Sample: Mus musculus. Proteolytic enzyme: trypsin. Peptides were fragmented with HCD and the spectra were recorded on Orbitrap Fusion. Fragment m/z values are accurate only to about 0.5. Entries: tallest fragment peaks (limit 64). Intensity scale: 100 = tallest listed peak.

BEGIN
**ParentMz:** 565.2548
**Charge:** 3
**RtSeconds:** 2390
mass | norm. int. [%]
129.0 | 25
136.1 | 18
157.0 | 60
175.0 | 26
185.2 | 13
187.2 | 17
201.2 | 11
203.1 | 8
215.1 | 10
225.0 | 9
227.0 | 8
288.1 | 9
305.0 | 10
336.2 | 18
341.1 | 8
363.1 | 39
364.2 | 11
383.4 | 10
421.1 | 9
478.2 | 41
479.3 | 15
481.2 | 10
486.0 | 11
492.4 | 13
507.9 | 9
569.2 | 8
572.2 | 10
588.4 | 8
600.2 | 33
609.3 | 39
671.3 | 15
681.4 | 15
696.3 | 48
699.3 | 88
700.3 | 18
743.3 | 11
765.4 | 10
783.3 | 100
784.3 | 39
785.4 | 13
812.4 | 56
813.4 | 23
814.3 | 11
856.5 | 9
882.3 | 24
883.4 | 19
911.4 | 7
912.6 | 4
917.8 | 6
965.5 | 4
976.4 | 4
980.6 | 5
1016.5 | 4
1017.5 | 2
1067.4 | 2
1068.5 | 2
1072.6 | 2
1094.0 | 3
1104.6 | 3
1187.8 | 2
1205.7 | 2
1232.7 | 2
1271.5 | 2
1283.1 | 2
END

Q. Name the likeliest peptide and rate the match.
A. SMHDEVLVSSMDTSR - very high

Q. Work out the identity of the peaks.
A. y7 783.3, b6 699.3, b7 812.4, y6 696.3, y4 478.2, y3 363.1, y5 609.3, y7 isotope 784.3, b5 600.2, y1 175.0, y8 882.3, b7 isotope 813.4, b6 isotope 700.3, y4 isotope 479.3, a6 671.3, y3 isotope 364.2, y7-H2O++ 383.4, a5 572.2, b8 911.4, b10-H2O 1067.4

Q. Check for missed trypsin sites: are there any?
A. None were missed.

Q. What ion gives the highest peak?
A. m/z: 783.3 | Ion: y7 | Description: the last 7 residues (SSMDTSR), charge 1+

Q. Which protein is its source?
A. A-kinase anchor protein 9 (Akap9, Q70FJ1), residues 1526 to 1540.

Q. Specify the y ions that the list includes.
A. y1, y3, y4, y5, y6, y7 and y8.